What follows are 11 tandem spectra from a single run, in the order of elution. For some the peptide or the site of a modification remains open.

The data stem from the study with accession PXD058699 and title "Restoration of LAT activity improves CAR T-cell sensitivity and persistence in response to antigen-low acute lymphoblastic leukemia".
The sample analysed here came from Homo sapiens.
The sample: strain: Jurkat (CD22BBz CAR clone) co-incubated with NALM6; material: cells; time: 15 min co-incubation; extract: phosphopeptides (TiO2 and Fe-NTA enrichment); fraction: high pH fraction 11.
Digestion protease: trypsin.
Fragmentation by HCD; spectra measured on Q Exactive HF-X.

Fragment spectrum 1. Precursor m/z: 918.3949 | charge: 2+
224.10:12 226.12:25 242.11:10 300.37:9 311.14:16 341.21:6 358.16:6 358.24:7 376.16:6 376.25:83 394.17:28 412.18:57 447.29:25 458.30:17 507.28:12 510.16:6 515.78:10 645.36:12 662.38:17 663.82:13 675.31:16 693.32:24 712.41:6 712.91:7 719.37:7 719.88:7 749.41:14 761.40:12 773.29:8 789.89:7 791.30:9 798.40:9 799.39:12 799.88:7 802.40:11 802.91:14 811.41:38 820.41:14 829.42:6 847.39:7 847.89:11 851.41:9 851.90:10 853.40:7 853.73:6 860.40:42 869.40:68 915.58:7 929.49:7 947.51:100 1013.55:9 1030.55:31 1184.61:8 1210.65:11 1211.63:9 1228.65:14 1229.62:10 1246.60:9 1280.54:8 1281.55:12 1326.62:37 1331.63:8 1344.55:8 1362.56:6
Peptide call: S(+79.97)PGSTPTT(+79.97)PTSSQAPQK(+4.03)
Assignment confidence: 0.65
Runners-up: SPGS(+79.97)TPTT(+79.97)PTSSQAPQK(+4.03) (0.30)
Positional isomers that this scan does not fully resolve.
Precursor neutral mass: 1834.775 Da
What each peak is, assuming the first: 947.51 [y9]; 376.25 [y3]; 869.40 [p-H3PO4++]; 412.18 [b5-H3PO4]; 1326.62 [y12]; 1030.55 [y10-H3PO4]; 226.12 [PQ internal]; 447.29 [y4]; 662.38 [y6]; 311.14 [b4-H3PO4]; 749.41 [y7]; 1228.65 [y12-H3PO4]; 663.82 [y12++]; 645.36 [y6-NH3]; 224.10 [b3-H3PO4]; 515.78 [y10-H3PO4++]; 242.11 [PGS internal]; 791.30 [b8-H3PO4]; 358.24 [y3-H2O]; 929.49 [y9-H2O]; 510.16 [b5]; 1362.56 [b14-H3PO4]

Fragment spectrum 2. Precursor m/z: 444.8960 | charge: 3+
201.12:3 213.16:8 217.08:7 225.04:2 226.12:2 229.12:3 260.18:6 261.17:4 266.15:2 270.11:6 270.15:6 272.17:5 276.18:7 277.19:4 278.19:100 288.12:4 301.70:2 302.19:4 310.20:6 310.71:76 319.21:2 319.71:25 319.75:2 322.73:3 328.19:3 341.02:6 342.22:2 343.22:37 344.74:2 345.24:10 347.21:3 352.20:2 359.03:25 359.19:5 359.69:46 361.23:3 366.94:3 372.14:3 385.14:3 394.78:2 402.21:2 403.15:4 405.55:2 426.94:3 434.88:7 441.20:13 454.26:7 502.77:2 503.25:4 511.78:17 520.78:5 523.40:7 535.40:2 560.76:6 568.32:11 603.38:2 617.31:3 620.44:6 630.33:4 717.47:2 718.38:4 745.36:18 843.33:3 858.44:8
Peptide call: VLDTADPR(+6.02)T(+79.97)PR(+6.02)
Assignment confidence: 0.99
Runners-up: none
Monoisotopic mass: 1331.6637 Da; Precursor neutral mass: 1331.666 Da
What each peak is: 278.19 [y2]; 310.71 [y5-H3PO4++]; 359.69 [y5++]; 511.78 [y9-H3PO4++]; 441.20 [y3-H2O]; 568.32 [y10-H3PO4++]; 213.16 [b2]; 454.26 [y8-H3PO4++]; 217.08 [DT internal]; 560.76 [y9++]; 270.11 [DTA-H2O internal]; 260.18 [y2-H2O]; 503.25 [y8++]; 403.15 [DTAD internal]; 288.12 [DTA internal]; 261.17 [y2-NH3]; 718.38 [y5]; 328.19 [b3]; 201.12 [LD-CO internal]; 617.31 [y10++]; 229.12 [LD internal]; 361.23 [y3-H3PO4]

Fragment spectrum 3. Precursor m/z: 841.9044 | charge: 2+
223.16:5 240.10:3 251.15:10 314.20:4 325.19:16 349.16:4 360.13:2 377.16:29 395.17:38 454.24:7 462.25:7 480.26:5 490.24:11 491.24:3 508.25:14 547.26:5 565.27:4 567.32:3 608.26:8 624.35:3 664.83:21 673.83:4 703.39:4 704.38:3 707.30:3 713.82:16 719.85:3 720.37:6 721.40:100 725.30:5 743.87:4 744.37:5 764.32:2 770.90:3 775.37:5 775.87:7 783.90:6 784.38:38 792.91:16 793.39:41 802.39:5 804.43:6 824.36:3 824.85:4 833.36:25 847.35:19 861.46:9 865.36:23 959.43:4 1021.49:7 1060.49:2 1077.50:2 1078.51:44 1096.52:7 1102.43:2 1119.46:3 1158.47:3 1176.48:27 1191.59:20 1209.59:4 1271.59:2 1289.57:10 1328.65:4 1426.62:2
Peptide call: no reliable match
Precursor neutral mass: 1681.794 Da

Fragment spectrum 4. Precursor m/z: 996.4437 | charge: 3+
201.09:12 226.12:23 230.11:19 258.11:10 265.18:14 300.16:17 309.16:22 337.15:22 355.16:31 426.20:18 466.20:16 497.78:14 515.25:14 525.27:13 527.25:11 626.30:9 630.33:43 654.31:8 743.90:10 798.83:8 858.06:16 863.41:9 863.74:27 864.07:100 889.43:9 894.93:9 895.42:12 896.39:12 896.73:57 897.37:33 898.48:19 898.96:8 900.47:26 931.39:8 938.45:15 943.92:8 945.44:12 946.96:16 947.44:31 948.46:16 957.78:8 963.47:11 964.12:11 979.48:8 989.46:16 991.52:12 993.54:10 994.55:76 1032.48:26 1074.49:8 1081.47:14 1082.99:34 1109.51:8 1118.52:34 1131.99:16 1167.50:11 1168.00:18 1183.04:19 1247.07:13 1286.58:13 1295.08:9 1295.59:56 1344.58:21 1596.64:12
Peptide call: VAEPGAEATSSTGEESGS(+79.97)EHPPAVPMHNK(+4.03)
Assignment confidence: 0.50
Runners-up: VAEPGAEATSSTGEES(+79.97)GSEHPPAVPMHNK(+4.03) (0.35)
Positional isomers that this scan does not fully resolve.
Precursor neutral mass: 2986.309 Da
What each peak is, assuming the first: 994.55 [y9]; 896.73 [y26+++]; 1295.59 [y26-H3PO4++]; 630.33 [y5]; 1118.52 [y22-H3PO4++]; 1082.99 [y21-H3PO4++]; 355.16 [AEPG internal]; 1032.48 [y20-H3PO4++]; 226.12 [PGA internal]; 1344.58 [y26++]; 1183.04 [y23-H3PO4++]; 1168.00 [y22++ M+1]; 426.20 [PGAEA internal]; 300.16 [b3]; 1131.99 [y21++]; 1081.47 [y20++]; 497.78 [y9++]; 265.18 [y2]; 525.27 [b6]; 1247.07 [y25-H3PO4++]; 895.42 [b10-H2O]; 945.44 [y18-H3PO4++]; 1167.50 [y22++]; 527.25 [PGAEAT internal]; 258.11 [GAE internal]; 894.93 [y17-H3PO4++]; 654.31 [b7]; 943.92 [y17++]

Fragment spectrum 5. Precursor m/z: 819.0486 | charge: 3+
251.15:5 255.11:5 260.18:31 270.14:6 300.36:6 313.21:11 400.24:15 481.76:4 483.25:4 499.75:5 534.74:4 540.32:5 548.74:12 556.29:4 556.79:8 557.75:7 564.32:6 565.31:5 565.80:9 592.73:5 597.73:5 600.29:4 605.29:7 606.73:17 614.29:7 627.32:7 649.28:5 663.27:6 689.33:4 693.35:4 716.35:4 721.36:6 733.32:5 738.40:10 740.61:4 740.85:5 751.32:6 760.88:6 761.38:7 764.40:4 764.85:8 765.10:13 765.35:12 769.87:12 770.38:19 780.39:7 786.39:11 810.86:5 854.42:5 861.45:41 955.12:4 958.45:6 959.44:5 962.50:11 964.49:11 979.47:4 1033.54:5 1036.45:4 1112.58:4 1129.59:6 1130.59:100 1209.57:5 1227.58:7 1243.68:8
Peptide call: R(+6.02)PAS(+79.97)PSS(+79.97)PEHLPATPAESPAQR(+6.02)
Assignment confidence: 0.75
Runners-up: R(+6.02)PAS(+79.97)PS(+79.97)SPEHLPATPAESPAQR(+6.02) (0.20)
Positional isomers that this scan does not fully resolve.
Precursor neutral mass: 2454.124 Da
What each peak is, assuming the first: 1130.59 [y11]; 861.45 [y8]; 260.18 [b2]; 606.73 [b10++]; 400.24 [b4-H3PO4]; 962.50 [y9]; 786.39 [p-H3PO4+++]; 313.21 [b3-H2O]; 565.80 [y11++]; 1243.68 [y12]; 556.79 [y11-H2O++]; 557.75 [b10-H3PO4++]; 1227.58 [b11-H3PO4]; 614.29 [b11-H3PO4++]; 751.32 [b7-H3PO4]; 270.14 [PAT internal]; 663.27 [b11++]; 564.32 [y5]; 597.73 [b10-H2O++]; 251.15 [HL internal]; 1033.54 [y10]; 979.47 [y18++]; 693.35 [y6]; 1112.58 [y11-H2O]; 764.40 [y7]; 481.76 [y9++]

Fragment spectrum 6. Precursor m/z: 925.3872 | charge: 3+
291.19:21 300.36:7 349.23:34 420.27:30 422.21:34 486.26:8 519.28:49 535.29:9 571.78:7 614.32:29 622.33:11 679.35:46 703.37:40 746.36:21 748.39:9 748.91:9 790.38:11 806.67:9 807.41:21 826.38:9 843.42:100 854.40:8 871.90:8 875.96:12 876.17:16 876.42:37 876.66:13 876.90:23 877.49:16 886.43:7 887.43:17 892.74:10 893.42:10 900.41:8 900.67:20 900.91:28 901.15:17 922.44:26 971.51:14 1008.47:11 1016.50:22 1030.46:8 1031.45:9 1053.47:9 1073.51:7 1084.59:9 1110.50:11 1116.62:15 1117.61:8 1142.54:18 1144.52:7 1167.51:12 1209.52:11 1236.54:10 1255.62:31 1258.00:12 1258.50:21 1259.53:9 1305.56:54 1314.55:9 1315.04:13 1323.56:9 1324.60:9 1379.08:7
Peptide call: R(+6.02)QPMPSPSEGS(+79.97)LSS(+79.97)GGMDQGSDAPAR(+6.02)
Assignment confidence: 0.70
Runners-up: R(+6.02)QPMPSPSEGS(+79.97)LS(+79.97)SGGMDQGSDAPAR(+6.02) (0.25)
Positional isomers that this scan does not fully resolve.
Precursor neutral mass: 2773.140 Da
What each peak is, assuming the first: 519.28 [b4]; 679.35 [y7]; 703.37 [b6]; 349.23 [y3]; 1255.62 [b12-H3PO4]; 420.27 [y4]; 922.44 [y9]; 1016.50 [b9]; 807.41 [y8]; 291.19 [b2]; 1142.54 [b11-H3PO4]; 1167.51 [y12]; 1110.50 [y11]; 622.33 [y6]; 790.38 [y8-NH3]; 1236.54 [y13-H3PO4]; 1323.56 [y14-H3PO4]; 1053.47 [y10]; 535.29 [y5]; 1073.51 [b10]; 571.78 [b11-H3PO4++]

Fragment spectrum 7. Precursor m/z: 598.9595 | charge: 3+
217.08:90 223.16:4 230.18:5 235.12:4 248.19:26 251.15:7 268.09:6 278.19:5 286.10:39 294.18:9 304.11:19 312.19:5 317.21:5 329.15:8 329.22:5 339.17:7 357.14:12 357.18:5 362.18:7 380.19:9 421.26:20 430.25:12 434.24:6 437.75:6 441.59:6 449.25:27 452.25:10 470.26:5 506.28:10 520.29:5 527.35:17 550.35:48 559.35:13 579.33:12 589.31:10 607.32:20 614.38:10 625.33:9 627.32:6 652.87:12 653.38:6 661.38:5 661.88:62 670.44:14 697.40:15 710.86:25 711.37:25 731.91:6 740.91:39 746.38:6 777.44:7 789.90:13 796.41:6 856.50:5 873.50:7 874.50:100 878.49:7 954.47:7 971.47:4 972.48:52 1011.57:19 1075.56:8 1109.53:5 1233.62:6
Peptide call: SESAPTLHPYSPLS(+79.97)PK(+4.03)
Assignment confidence: 0.98
Runners-up: none
Monoisotopic mass: 1793.8539 Da; Precursor neutral mass: 1793.857 Da
What each peak is: 874.50 [y8-H3PO4]; 217.08 [b2]; 661.88 [y12-H3PO4++]; 972.48 [y8]; 740.91 [y14-H3PO4++]; 286.10 [b3-H2O]; 449.25 [PTLH internal]; 248.19 [y2]; 711.37 [y12++ M+1]; 710.86 [y12++]; 607.32 [y5-H2O]; 304.11 [b3]; 1011.57 [y9-H3PO4]; 527.35 [y5-H3PO4]; 697.40 [y13-H3PO4++]; 789.90 [y14++]; 357.14 [b4-H2O]; 506.28 [y9-H3PO4++]; 614.38 [y6-H3PO4]; 625.33 [y5]; 294.18 [PTL-H2O internal]; 251.15 [LH internal]; 777.44 [y7-H3PO4]; 954.47 [y8-H2O]; 746.38 [y13++]; 437.75 [y8-H3PO4++]; 230.18 [y2-H2O]; 312.19 [PTL internal]; 1109.53 [y9]; 317.21 [y3-H3PO4]; 223.16 [LH-CO internal]; 235.12 [HP internal]

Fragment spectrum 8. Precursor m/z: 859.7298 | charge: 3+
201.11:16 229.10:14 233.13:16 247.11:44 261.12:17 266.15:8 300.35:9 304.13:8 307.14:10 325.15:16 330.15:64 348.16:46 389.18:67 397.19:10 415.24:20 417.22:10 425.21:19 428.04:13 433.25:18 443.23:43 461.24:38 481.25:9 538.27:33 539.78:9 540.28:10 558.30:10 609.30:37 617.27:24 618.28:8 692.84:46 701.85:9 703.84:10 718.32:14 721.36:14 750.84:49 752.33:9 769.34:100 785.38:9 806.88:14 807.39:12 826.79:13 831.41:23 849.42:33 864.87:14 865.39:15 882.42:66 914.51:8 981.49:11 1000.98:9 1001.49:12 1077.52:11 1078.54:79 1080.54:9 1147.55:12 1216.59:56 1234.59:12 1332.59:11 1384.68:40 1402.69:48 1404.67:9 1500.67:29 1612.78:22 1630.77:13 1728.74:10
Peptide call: VM(+15.99)TIPYQPMPASS(+79.97)PVIC(+57.02)AGGQDR(+6.02)
Assignment confidence: 0.85
Runners-up: VM(+15.99)TIPYQPMPAS(+79.97)SPVIC(+57.02)AGGQDR(+6.02) (0.15)
Positional isomers that this scan does not fully resolve.
Monoisotopic mass: 2576.1570 Da; Precursor neutral mass: 2576.168 Da
What each peak is, assuming the first: 769.34 [y7]; 1078.54 [y10]; 389.18 [PYQ internal]; 882.42 [y8]; 330.15 [b3-H2O]; 750.84 [y14++]; 1402.69 [y14-H3PO4]; 348.16 [b3]; 247.11 [b2]; 443.23 [b4-H2O]; 461.24 [b4]; 609.30 [y6]; 538.27 [y5]; 849.42 [b7]; 1500.67 [y14]; 617.27 [PYQPM internal]; 831.41 [b7-H2O]; 433.25 [a4]; 261.12 [y5-NH3++]; 865.39 [y8-NH3]; 229.10 [b2-H2O]; 864.87 [y16++]; 721.36 [b6]; 1630.77 [y16-H3PO4]; 1147.55 [y11-H3PO4]; 1234.59 [y12-H3PO4]; 981.49 [y9]; 1332.59 [y12]; 1077.52 [b9]; 397.19 [PMPA internal]; 558.30 [b5]; 540.28 [b5-H2O]; 539.78 [y10++]; 701.85 [y14-H3PO4++]; 481.25 [y4]

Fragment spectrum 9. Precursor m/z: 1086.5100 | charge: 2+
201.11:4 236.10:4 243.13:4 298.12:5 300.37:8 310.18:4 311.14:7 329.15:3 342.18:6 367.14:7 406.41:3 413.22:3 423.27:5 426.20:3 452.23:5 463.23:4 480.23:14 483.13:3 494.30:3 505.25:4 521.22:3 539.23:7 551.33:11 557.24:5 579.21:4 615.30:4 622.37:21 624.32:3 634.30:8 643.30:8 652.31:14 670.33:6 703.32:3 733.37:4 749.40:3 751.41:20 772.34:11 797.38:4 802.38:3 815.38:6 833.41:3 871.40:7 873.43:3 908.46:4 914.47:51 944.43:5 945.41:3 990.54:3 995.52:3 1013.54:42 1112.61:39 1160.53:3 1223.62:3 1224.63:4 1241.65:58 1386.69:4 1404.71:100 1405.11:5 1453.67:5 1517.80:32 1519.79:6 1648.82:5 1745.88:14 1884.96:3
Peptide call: ATSS(+79.97)PMLYEVVYEAGALER(+6.02)
Assignment confidence: 0.70
Runners-up: ATS(+79.97)SPMLYEVVYEAGALER(+6.02) (0.20); AT(+79.97)SSPMLYEVVYEAGALER(+6.02) (0.05)
Positional isomers that this scan does not fully resolve.
Precursor neutral mass: 2171.005 Da
What each peak is, assuming the first: 1404.71 [y12]; 1241.65 [y11]; 914.47 [y8]; 1013.54 [y9]; 1112.61 [y10]; 1517.80 [y13]; 622.37 [y6]; 751.41 [y7]; 1745.88 [y15]; 551.33 [y5]; 670.33 [b7-H3PO4]; 342.18 [PML internal]; 423.27 [y3]; 557.24 [b6-H3PO4]; 1648.82 [y14]; 310.18 [y2]; 243.13 [LE internal]; 1224.63 [y11-NH3]; 1386.69 [y12-H2O]; 426.20 [b5-H3PO4]; 995.52 [y9-H2O]; 873.43 [y15++]; 494.30 [y4]; 1223.62 [y11-H2O]; 483.13 [SS(+79.97)PM internal]; 329.15 [b4-H3PO4]

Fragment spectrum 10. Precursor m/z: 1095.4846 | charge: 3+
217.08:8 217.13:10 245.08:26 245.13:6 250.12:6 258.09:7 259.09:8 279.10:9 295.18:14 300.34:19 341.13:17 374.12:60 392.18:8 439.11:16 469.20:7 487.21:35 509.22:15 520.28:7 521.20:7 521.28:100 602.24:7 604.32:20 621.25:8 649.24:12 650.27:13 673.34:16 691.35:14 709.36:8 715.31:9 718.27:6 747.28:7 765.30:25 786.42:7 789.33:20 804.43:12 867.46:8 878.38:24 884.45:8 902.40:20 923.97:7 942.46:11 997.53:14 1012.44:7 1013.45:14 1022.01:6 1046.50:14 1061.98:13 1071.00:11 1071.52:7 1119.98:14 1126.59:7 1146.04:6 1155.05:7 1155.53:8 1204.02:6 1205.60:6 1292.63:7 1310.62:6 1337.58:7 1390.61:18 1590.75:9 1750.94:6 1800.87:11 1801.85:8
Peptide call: DEELYDLPAPC(+57.02)T(+79.97)PLSLSC(+57.02)LQLST(+79.97)PENR(+6.02)
Assignment confidence: 0.90
Runners-up: none
Monoisotopic mass: 3283.4163 Da; Precursor neutral mass: 3283.432 Da
What each peak is: 521.28 [y4]; 374.12 [b3]; 487.21 [b4]; 245.08 [b2]; 765.30 [b6]; 878.38 [b7]; 604.32 [y5-H3PO4]; 789.33 [y6]; 902.40 [y7]; 1390.61 [y11]; 439.11 [PC(+57.02)T(+79.97) internal]; 295.18 [y2]; 691.35 [y6-H3PO4]; 1013.45 [y8-NH3]; 1119.98 [y18++]; 650.27 [b5]; 649.24 [PC(+57.02)T(+79.97)PL internal]; 804.43 [y7-H3PO4]; 942.46 [y16-H3PO4++]; 1071.00 [y18-H3PO4++]; 1800.87 [y15]; 279.10 [YD internal]; 1590.75 [y13]; 217.08 [a2]; 259.09 [EE internal]; 392.18 [LYD internal]; 258.09 [PC(+57.02) internal]; 469.20 [b4-H2O]; 747.28 [b6-H2O]; 1292.63 [y11-H3PO4]; 1155.05 [y20-H3PO4++]; 1205.60 [y10-H3PO4]; 1204.02 [y20++]

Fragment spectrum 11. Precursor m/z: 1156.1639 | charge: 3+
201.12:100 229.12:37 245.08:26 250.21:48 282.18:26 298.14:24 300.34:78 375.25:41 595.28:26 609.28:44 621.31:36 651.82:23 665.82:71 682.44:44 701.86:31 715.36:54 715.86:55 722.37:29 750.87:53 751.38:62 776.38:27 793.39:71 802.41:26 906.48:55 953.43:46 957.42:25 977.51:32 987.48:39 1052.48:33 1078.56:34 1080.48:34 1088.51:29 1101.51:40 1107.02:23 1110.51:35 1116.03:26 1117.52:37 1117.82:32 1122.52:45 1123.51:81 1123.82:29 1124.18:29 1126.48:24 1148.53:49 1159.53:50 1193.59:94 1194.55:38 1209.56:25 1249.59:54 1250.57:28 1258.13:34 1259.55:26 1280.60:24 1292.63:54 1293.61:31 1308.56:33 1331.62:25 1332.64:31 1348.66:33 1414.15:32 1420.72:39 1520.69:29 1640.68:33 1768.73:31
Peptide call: DISEGGES(+79.97)PVVQS(+79.97)DEEEVQVDTALATSHTDR(+6.02)
Assignment confidence: 0.65
Runners-up: DIS(+79.97)EGGESPVVQS(+79.97)DEEEVQVDTALATSHTDR(+6.02) (0.20)
Positional isomers that this scan does not fully resolve.
Precursor neutral mass: 3465.470 Da
What each peak is, assuming the first: 201.12 [a2]; 1193.59 [y11]; 1123.51 [p-H3PO4+++]; 793.39 [y7]; 751.38 [y14-H2O++]; 906.48 [y8]; 1159.53 [y21-H3PO4++]; 953.43 [b10-H3PO4]; 1420.72 [y13]; 229.12 [b2]; 621.31 [y5]; 1078.56 [y10]; 1052.48 [b11-H3PO4]; 977.51 [y9]; 1117.82 [y30+++]; 701.86 [y13-H2O++]; 722.37 [y6]; 298.14 [b3-H2O]